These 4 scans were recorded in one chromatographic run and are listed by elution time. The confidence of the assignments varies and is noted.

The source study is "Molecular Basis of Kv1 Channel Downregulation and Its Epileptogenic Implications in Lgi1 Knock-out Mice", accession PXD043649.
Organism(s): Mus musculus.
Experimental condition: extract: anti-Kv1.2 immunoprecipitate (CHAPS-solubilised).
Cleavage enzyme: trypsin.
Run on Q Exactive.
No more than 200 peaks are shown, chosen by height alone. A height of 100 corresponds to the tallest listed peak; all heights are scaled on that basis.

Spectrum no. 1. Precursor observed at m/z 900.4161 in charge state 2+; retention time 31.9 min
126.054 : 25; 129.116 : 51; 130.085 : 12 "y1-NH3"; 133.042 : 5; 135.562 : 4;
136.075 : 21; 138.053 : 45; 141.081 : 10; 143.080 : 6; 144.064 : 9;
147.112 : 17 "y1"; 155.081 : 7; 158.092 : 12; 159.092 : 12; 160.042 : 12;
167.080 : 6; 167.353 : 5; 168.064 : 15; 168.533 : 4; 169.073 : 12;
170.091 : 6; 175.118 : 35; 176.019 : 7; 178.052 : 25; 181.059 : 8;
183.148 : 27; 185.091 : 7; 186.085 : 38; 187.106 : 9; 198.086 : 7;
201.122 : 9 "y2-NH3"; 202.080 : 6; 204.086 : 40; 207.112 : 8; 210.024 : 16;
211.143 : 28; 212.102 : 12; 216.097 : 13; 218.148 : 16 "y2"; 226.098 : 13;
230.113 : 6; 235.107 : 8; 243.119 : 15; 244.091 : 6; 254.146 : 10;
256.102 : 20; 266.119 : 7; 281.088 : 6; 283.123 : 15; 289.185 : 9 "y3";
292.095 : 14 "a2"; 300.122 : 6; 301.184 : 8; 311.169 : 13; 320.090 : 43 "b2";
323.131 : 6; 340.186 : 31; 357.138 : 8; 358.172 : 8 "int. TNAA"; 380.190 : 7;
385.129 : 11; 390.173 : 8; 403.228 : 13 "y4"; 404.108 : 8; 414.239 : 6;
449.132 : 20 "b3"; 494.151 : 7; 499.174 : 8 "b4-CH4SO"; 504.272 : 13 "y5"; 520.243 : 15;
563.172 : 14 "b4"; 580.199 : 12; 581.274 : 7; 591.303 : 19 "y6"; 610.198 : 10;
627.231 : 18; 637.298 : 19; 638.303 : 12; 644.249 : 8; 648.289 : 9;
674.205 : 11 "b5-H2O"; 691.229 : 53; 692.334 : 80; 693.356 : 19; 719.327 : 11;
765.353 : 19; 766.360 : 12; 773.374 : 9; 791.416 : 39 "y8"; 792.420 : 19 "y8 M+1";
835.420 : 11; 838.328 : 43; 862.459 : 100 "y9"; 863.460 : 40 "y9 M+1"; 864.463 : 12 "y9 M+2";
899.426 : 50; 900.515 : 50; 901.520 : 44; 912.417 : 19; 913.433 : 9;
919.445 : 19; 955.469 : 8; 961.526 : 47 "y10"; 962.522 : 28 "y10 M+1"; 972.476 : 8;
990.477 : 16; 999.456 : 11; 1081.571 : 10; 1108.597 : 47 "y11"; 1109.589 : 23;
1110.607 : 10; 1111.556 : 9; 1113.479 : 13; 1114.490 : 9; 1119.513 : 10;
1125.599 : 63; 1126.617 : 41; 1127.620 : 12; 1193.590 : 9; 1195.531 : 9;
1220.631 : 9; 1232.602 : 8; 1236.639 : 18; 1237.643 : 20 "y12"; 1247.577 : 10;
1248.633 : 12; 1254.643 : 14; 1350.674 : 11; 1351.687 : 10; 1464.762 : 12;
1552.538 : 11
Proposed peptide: (cam)-M(ox)DENEFVAVTSTNAAK
ID confidence: 45%
Alternative assignments: M(ox)D(cam)ENEFVAVTSTNAAK (confidence 25%)
Observed mass: 1798.818 Da

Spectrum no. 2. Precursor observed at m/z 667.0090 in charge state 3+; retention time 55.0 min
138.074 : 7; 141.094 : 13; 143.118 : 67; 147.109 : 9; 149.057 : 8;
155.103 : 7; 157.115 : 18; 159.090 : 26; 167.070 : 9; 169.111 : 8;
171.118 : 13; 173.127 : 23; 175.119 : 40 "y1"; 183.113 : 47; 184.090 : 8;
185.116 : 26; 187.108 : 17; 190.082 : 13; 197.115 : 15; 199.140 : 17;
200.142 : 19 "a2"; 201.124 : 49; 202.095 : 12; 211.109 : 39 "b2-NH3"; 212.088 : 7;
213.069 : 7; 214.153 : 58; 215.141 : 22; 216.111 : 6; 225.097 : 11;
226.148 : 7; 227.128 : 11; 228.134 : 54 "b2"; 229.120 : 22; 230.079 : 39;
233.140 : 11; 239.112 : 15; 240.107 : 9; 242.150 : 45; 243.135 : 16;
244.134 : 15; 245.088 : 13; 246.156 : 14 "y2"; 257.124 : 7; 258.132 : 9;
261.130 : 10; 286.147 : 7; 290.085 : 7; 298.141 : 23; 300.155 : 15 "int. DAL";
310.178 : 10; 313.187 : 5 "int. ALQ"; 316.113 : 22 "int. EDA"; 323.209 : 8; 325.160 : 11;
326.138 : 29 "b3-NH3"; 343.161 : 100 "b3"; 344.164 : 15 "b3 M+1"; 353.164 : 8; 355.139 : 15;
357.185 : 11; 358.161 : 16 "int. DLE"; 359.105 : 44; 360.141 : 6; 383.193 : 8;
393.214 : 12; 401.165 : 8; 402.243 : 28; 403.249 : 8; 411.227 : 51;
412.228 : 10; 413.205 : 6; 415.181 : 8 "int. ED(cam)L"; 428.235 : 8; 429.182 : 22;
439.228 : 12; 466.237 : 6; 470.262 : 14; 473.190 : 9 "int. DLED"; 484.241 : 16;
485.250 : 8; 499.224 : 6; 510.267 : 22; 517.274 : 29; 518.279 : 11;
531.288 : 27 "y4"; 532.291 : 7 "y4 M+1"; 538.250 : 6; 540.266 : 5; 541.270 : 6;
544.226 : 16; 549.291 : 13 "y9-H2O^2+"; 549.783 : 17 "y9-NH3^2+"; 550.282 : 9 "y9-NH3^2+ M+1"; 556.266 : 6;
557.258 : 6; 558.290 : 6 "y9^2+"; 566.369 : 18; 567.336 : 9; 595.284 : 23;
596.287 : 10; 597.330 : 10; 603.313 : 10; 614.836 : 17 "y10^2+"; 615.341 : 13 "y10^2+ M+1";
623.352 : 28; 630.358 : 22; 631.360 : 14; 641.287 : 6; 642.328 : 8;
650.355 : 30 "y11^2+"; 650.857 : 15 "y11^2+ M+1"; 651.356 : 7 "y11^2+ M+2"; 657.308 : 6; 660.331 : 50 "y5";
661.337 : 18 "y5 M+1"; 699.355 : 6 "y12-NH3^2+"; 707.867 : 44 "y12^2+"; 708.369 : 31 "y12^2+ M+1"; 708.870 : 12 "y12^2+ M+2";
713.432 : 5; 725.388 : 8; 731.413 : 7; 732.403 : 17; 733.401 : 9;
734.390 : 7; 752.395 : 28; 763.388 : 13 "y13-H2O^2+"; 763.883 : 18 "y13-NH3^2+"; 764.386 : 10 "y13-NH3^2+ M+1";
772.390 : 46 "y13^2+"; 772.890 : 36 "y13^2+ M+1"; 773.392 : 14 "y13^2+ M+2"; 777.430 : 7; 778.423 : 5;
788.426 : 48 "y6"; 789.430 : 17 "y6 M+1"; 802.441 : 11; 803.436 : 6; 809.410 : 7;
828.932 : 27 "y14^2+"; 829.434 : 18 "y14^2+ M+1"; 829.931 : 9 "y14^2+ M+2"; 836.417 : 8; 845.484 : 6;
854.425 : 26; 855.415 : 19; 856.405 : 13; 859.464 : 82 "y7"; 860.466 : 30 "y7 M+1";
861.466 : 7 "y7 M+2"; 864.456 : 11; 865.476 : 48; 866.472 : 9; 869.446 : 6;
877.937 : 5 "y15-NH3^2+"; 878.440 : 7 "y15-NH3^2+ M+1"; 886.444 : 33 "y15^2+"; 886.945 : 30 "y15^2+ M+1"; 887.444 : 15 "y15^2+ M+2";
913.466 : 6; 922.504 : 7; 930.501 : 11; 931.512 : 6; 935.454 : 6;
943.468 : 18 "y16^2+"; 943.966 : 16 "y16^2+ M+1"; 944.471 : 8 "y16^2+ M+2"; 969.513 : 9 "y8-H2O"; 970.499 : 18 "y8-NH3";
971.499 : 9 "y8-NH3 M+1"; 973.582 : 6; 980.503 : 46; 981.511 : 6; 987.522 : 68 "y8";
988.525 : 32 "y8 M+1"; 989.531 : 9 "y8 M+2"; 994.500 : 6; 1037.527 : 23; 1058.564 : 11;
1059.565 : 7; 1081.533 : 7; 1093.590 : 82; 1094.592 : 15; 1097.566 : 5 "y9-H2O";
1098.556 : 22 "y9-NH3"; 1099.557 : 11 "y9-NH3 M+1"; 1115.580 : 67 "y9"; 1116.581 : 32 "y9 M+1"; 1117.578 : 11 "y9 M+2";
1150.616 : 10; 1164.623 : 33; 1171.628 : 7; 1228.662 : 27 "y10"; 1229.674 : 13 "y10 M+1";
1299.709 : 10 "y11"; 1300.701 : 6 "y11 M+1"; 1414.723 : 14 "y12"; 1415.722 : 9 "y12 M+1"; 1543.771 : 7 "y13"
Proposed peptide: LNDLEDALQQAKED(cam)LAR
ID confidence: 70%
Observed mass: 1998.005 Da

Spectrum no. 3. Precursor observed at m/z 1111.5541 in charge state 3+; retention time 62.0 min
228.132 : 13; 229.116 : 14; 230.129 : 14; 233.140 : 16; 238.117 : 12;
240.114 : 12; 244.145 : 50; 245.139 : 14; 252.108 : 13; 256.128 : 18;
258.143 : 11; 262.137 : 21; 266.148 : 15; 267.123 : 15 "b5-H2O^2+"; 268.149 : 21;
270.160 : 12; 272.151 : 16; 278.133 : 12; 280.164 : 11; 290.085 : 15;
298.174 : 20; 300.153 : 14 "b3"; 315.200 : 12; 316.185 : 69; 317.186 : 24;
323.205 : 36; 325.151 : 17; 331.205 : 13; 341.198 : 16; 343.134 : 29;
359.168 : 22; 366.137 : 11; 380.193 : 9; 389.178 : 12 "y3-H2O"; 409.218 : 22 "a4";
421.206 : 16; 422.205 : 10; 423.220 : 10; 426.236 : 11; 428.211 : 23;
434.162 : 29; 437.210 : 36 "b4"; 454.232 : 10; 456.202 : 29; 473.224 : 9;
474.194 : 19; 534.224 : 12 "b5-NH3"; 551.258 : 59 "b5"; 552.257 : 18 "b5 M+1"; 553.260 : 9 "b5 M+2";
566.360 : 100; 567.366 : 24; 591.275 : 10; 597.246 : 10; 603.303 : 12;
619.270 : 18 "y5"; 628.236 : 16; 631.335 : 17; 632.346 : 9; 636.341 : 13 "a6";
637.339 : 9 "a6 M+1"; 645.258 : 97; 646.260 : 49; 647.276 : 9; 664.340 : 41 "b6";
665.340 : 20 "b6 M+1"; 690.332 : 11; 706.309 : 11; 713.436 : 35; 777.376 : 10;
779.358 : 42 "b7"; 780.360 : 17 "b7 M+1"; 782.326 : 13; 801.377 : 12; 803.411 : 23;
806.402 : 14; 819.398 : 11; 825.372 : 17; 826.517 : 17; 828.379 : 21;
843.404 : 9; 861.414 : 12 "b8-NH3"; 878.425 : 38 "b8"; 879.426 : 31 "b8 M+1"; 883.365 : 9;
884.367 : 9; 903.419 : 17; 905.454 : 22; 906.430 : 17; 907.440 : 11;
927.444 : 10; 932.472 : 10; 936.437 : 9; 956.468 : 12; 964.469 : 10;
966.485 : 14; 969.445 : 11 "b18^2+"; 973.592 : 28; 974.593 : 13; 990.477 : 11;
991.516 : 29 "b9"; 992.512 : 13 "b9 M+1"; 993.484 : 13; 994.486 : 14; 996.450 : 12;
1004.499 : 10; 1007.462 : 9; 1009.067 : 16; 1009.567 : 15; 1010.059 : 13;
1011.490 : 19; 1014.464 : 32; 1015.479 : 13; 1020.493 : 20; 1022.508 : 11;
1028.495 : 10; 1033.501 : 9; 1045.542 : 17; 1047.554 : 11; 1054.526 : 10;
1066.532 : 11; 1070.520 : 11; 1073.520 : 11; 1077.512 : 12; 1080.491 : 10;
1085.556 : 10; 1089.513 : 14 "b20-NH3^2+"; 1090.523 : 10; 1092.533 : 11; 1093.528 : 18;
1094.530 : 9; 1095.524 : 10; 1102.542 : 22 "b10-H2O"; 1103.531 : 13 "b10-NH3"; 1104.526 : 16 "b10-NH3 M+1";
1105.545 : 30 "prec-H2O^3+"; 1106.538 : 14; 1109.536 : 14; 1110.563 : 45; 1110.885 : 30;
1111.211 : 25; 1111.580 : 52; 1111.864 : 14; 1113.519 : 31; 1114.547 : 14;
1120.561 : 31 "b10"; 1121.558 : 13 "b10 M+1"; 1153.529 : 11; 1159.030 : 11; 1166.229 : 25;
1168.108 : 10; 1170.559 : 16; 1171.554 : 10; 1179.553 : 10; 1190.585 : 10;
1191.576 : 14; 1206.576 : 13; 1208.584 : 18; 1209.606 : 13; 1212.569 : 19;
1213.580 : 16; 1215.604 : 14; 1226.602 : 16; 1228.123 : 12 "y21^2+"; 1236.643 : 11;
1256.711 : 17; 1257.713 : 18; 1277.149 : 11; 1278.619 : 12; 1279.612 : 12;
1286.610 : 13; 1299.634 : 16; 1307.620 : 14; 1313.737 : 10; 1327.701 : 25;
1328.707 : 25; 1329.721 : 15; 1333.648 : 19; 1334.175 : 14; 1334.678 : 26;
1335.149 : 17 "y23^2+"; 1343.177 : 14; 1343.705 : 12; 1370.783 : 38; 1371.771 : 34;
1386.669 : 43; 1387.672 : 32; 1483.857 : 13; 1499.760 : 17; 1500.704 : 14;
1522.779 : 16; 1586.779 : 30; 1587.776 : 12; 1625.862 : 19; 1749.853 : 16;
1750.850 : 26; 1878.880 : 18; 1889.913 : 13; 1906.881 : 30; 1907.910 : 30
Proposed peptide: LGEHNIDVLEGGEQFIDAEKIIRHPDYN(-nh3)K
ID confidence: 30%
Alternative assignments: LGEHNIDVLEGGEQ(-nh3)FIDAEKIIRHPDYNK (confidence 5%)
Observed mass: 3331.640 Da

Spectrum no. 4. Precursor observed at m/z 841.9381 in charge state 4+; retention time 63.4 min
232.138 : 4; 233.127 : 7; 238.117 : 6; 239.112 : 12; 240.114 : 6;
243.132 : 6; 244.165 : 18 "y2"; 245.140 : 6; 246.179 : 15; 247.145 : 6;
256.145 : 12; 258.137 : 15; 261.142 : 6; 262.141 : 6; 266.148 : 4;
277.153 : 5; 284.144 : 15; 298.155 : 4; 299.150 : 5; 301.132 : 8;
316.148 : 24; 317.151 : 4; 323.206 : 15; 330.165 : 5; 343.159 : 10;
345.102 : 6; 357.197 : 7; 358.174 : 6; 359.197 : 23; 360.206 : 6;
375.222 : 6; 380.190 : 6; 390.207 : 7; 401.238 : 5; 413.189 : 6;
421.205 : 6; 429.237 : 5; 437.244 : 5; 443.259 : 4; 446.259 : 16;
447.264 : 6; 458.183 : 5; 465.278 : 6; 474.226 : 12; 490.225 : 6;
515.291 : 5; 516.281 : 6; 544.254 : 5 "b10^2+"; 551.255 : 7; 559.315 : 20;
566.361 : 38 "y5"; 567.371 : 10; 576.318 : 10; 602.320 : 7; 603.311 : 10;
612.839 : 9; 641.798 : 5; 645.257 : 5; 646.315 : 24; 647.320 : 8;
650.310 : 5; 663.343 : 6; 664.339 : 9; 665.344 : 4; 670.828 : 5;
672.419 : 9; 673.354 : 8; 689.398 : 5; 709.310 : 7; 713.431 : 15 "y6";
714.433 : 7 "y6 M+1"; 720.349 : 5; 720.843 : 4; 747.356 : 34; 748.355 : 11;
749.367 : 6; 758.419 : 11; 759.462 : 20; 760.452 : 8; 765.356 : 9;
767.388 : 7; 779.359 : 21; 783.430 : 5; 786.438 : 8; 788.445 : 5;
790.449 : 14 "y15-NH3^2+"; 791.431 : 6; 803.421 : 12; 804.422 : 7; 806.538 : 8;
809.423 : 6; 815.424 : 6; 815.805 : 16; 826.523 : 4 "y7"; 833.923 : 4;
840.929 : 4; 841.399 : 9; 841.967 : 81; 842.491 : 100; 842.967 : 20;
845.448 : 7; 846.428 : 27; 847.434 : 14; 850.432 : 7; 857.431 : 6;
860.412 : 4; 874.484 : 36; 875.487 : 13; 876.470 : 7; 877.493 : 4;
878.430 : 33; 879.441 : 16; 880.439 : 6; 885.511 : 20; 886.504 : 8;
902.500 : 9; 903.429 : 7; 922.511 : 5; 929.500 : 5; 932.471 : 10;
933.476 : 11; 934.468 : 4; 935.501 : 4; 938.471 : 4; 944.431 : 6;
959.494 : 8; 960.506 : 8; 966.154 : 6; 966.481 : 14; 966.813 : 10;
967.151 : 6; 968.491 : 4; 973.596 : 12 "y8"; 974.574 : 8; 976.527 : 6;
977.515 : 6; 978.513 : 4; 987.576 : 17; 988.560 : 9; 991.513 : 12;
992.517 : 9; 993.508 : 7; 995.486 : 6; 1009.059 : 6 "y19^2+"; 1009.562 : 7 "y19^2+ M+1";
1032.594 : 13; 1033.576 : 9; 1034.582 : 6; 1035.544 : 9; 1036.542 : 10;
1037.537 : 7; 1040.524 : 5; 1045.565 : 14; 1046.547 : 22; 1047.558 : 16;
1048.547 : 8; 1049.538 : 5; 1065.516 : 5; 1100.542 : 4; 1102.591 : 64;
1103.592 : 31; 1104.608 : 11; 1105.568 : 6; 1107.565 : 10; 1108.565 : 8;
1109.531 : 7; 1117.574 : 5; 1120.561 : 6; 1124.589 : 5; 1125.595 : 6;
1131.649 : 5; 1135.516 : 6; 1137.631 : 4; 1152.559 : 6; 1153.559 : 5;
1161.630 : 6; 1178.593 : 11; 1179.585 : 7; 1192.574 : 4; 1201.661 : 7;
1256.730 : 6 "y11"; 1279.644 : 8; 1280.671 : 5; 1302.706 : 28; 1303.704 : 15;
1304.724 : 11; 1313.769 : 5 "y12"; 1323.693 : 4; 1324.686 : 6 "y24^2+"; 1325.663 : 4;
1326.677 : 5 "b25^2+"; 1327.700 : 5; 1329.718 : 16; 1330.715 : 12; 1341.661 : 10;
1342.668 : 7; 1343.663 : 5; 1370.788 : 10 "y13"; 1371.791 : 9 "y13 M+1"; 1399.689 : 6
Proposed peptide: TVAPSTC(cam)SK(cm)PTC(cam)PPPELLGGPSVFIFPPKPK
ID confidence: 30%
Observed mass: 3363.723 Da